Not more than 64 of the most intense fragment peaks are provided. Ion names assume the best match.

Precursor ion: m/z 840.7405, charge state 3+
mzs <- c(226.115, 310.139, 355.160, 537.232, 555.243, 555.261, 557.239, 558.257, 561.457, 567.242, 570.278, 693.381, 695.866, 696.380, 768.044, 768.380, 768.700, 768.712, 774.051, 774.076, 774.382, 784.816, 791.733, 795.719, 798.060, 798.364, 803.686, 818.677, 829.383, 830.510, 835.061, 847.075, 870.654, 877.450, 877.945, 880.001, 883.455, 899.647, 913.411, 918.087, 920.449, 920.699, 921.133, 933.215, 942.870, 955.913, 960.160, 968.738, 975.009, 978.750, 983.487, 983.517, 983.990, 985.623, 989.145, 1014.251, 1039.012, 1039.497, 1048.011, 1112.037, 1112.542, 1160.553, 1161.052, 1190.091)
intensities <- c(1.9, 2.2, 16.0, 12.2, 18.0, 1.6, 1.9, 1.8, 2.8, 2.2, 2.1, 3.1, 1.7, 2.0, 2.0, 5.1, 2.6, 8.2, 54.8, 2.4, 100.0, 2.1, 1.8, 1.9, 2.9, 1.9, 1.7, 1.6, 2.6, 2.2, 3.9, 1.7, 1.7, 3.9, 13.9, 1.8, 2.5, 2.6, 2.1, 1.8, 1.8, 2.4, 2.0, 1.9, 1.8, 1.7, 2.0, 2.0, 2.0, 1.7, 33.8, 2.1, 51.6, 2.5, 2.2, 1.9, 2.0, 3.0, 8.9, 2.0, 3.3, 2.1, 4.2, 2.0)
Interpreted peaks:
y8+: 830.510
y15++: 877.450
y17++: 983.487
y18++: 1048.011
y19++: 1112.037
y20++: 1160.553
y20+++: 774.051
b5+: 555.243
y12-H2O++: 695.866
y18-H2O++: 1039.012
y18-NH3++: 1039.497
b5-H2O+: 537.232
parent-NH3+++: 835.061
PDP internal: 310.139
PQE internal: 355.160
PDPFT internal: 558.257
PQEPD internal: 567.242
y20+++ 13C: 774.382
y17++ 13C: 983.990
y19++ 13C: 1112.542
y20++ 13C: 1161.052
Sequence: EAPQEPDPFTYDYHTLRIGGLT (fairly high)
Modifications: none
Chemical formula: C114H166N28O37
Calculated mass: 2519.1969 Da
Precursor error: +1.1 ppm
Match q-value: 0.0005
Source protein: Phospholemman (Fxyd1, Q9Z239)
Species: Mus musculus
Measured neutral mass: 2519.200 Da
Order not fixed by the main ion series: E1-A2, P6-D7, P8-H14, T15-T22

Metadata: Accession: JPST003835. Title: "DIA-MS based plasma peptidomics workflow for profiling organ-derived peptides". Species: Mus musculus. Recorded for this sample: material: plasma; extract: endogenous peptide extract. No enzymatic digestion preceded the measurement of these peptides. Measurements were performed with timsTOF HT as the instrument.